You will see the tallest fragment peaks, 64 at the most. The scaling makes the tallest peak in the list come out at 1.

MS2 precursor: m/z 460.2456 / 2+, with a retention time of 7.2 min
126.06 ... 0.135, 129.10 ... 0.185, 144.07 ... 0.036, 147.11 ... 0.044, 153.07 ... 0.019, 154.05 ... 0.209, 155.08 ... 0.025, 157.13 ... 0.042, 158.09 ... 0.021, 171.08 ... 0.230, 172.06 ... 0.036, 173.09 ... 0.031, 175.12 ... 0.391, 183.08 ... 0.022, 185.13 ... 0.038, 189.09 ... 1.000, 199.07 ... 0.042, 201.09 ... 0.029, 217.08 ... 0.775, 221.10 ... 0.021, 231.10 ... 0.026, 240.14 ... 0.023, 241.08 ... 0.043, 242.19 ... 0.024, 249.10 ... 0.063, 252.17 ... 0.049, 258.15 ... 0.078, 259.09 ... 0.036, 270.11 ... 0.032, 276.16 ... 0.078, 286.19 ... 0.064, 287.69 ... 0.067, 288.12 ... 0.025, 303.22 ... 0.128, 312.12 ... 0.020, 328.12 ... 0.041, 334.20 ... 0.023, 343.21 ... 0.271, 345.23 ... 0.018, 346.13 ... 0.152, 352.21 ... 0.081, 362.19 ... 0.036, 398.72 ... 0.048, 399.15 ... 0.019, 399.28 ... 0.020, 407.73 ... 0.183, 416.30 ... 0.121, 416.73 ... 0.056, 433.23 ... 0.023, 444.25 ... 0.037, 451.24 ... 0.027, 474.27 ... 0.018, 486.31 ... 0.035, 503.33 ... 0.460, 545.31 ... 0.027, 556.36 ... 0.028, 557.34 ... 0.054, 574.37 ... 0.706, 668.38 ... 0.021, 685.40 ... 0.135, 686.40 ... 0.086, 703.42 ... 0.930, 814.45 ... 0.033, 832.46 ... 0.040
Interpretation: SEEASLKR 99%
Formula: C37H66N12O15 | Monoisotopic mass: 918.4771 Da | Mass error: -0.4 ppm | Source protein: B-cell lymphoma 6 protein (BCL6, P41182) | Organism: Homo sapiens | Order not fixed by the main ion series: none
Fragment matches: 175.12 y1; 303.22 y2; 416.30 y3; 503.33 y4; 252.17 y4(2+); 574.37 y5; 287.69 y5(2+); 703.42 y6; 352.21 y6(2+); 832.46 y7; 416.73 y7(2+); 217.08 b2; 346.13 b3; 158.09 y1-17; 286.19 y2-17; 399.28 y3-17; 486.31 y4-17; 556.36 y5-18; 557.34 y5-17; 685.40 y6-18; 343.21 y6-18(2+); 814.45 y7-18; 407.73 y7-18(2+); 199.07 b2-18; 328.12 b3-18; 399.15 b4-18; 189.09 a2; 451.24 prec-18(2+); 173.09 int(EA-28); 183.08 int(EA-18); 201.09 int(EA); 231.10 int(EE-28); 241.08 int(EE-18); 242.19 int(LK); 259.09 int(EE); 270.11 int(EAS-18); 288.12 int(EAS)

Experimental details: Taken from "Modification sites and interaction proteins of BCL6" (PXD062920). The sample material stems from Homo sapiens. Recorded for this sample: material: BCL6 immunocomplex gel band; extract: BCL6 immunoprecipitation, in-gel trypsin digest; treatment: bait: BCL6. The digest was prepared with trypsin. Acquisition: HCD on Orbitrap Fusion Lumos.